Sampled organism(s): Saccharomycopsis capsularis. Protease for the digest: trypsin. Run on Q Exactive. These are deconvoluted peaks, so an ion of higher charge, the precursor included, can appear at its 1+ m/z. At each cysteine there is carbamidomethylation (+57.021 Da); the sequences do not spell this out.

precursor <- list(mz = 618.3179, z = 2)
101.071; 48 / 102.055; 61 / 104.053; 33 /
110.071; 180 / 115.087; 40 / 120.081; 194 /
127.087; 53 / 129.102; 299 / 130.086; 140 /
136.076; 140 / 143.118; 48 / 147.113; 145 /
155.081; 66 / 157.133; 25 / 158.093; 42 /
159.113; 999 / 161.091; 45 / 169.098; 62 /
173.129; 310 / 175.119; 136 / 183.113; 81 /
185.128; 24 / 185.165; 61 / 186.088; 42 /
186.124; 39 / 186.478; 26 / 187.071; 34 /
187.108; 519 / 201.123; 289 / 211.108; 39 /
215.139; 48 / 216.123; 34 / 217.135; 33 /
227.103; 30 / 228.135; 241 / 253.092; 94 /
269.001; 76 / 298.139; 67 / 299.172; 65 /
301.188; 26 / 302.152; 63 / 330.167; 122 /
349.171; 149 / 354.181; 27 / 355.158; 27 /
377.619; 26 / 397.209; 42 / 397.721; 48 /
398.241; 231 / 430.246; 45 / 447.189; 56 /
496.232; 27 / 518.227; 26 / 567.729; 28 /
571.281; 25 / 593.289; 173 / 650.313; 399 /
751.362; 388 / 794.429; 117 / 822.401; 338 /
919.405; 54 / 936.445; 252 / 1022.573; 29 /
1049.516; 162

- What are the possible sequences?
  SVINATGPFSDK
How sure: 99%

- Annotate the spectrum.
  a2 159.113
b2 187.108
y6 650.313
y7 751.362
y8 822.401
y1-H2O 129.102
y9 936.445
int IN 228.135
int VINA 398.241
imm. F 120.081
y5 593.289
y10 1049.516
y3 349.171
y1 147.113
y1-NH3 130.086
int GP 155.081
int INA 299.172
int GPF 302.152
b2-H2O 169.098
int PFSD 447.189
y9-NH3 919.405
int GP-CO 127.087
int NA-CO 158.093
b4-NH3 397.209
int NA 186.088